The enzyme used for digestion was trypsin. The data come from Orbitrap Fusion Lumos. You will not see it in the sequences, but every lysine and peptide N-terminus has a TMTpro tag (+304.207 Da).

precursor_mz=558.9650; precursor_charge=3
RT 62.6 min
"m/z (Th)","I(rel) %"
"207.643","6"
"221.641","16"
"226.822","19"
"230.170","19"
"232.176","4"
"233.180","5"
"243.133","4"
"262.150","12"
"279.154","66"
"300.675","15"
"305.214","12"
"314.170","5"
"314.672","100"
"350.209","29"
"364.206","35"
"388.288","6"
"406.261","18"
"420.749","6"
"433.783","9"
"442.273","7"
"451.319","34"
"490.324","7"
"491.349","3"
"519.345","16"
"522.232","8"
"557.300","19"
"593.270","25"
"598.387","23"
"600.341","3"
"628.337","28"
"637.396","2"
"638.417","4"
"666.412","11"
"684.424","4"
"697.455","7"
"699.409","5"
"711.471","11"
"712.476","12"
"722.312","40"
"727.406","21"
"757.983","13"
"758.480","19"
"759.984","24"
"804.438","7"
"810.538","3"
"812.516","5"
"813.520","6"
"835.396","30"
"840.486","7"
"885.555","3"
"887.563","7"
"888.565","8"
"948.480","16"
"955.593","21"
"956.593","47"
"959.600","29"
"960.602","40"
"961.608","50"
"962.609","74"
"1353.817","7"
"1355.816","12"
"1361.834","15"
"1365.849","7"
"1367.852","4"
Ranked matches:
1. HDAVLIEAMESR: secure, 99%
Chemical formula: C65[13C]7H120N18[15N]2O23S
Calculated mass: 1673.8731 Da
Mass error: +0.0 ppm
Intensity explained: 41%
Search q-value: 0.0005
Precursor neutral mass: 1673.873 Da
Order not shown by the fragments: M9-E10, S11-R12
Peak assignments:
* 314.672 = b(3)^2+
* 279.154 = b(2)^2+
* 722.312 = y(6)
* 364.206 = b(4)^2+
* 835.396 = y(7)
* 628.337 = b(3)
* 593.270 = y(5)
* 727.406 = b(4)
* 557.300 = b(2)
* 948.480 = y(8)
* 221.641 = b(1)^2+
* 262.150 = y(2)
* 305.214 = intact tag
* 522.232 = y(4)
* 442.273 = b(1)
* 840.486 = b(5)
* 420.749 = b(5)^2+
* 699.409 = a(4)
* 314.170 = internal IEA
* 600.341 = a(3)